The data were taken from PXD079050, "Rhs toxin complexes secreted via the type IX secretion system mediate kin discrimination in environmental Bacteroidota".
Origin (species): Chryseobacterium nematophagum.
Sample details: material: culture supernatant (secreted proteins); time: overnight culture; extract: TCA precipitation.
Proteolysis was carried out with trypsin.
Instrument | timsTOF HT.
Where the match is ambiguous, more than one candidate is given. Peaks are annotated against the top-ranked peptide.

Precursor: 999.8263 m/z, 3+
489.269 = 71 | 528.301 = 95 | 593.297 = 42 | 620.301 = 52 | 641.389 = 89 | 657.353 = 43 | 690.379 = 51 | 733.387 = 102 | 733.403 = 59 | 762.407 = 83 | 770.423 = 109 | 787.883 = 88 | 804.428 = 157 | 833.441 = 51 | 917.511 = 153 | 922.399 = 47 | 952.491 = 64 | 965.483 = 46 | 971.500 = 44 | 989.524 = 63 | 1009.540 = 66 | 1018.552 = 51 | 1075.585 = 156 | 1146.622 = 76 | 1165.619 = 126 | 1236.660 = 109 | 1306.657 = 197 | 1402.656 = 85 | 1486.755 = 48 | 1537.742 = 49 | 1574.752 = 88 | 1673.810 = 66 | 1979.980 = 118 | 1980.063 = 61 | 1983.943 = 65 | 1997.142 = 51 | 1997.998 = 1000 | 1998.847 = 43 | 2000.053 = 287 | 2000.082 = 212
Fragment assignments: 489.27 [y5]; 620.30 [y6]; 733.39 [y7]; 804.43 [y8]; 917.51 [y9]; 1018.55 [y10]; 1075.59 [y11]; 1146.62 [y12]; 1306.66 [y13]; 528.30 [b5]; 641.39 [b6]; 770.42 [b7]; 971.50 [b9]; 1402.66 [b14-H2O]; 1574.75 [b16-H2O]; 1673.81 [b17-H2O]
Top candidate: IVSDILESNGSSSMATVC[Carbamidomethyl]AGTLALMDAGVK
Posterior probability: 0.90
Runners-up: none close
Monoisotopic mass: 2996.4505 Da
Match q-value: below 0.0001
Taxon: Chryseobacterium nematophagum
Observed mass: 2996.457 Da
Order not shown by the fragments: I1-I5, S8-N9, G10-V17, D26-K30
Likely interfering peptide: LLVSEGYAGVGVYNLSTGAK/2 at m/z 999.53, with 690.38 [y7]; 762.41 [b7]; 833.44 [b8]; 989.52 [b10]; 1165.62 [y12]; 1236.66 [y13]